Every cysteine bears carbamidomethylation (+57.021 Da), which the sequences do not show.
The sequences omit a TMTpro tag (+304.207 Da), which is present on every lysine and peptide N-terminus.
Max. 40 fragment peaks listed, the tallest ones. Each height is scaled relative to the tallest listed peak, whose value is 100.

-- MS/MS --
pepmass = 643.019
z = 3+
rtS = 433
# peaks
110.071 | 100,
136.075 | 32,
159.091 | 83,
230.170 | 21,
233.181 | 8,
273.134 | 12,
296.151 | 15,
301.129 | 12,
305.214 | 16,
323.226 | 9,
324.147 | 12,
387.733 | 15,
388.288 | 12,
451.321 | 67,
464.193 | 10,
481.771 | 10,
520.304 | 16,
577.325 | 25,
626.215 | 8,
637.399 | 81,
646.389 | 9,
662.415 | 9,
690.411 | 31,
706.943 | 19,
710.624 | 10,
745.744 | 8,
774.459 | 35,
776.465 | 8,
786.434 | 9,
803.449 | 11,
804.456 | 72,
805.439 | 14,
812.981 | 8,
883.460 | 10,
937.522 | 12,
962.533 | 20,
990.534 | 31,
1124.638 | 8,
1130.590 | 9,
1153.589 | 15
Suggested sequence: SQGINWYHWK (99%)
PTMs: only the fixed ones
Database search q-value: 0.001
Measured neutral mass: 1926.035 Da
Peptide ends: one end was not made by the enzyme
Order not fixed by the main ion series: S1-Q2
Fragment matches: 110.071 is H immonium | 136.075 is Y immonium | 159.091 is W immonium | 273.134 is NW-CO internal | 296.151 is HW-CO internal | 301.129 is NW internal | 305.214 is whole tag | 324.147 is HW internal | 387.733 is y3++ | 451.321 is y1 | 464.193 is NWY internal | 520.304 is b2 | 577.325 is b3 | 637.399 is y2 | 662.415 is a4 | 690.411 is b4 | 774.459 is y3 | 804.456 is b5 | 937.522 is y4 | 962.533 is a6 | 990.534 is b6 | 1153.589 is b7

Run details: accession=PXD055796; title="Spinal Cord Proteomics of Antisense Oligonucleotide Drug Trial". Sample organism: Homo sapiens. Sample details: run type: fraction series; material: spinal cord tissue; extract: high-pH reversed-phase peptide fraction; fraction: 25. The proteins were cleaved with trypsin. The spectra come from Orbitrap Astral, and fragmentation was by HCD.